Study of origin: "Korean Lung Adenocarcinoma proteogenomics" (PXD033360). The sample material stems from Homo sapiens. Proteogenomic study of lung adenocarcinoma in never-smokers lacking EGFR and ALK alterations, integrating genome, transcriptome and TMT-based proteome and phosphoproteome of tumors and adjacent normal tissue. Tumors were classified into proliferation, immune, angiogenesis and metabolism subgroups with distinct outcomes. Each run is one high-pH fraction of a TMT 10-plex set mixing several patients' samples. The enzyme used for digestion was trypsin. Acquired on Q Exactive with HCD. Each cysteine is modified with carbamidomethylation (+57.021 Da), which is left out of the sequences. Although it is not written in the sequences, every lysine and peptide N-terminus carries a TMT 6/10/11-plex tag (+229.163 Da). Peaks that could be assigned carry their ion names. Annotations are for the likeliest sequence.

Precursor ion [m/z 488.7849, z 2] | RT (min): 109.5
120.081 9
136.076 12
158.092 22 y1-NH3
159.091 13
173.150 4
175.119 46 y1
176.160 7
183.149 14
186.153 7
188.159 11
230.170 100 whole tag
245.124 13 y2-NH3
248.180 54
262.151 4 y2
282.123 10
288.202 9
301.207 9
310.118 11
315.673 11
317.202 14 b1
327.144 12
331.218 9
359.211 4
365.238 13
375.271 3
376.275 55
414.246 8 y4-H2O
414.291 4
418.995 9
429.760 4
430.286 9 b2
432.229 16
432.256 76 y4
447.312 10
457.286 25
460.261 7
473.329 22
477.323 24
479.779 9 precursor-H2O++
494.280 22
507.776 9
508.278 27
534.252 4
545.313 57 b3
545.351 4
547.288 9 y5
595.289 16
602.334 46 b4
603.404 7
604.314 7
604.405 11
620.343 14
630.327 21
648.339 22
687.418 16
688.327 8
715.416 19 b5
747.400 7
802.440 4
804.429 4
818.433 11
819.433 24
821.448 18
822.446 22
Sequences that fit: {"SLDGLSR": "95%"}
Theoretical neutral mass: 975.5552 Da
Error: +0.0 ppm
Backbone bonds with an ion: 6 of 6
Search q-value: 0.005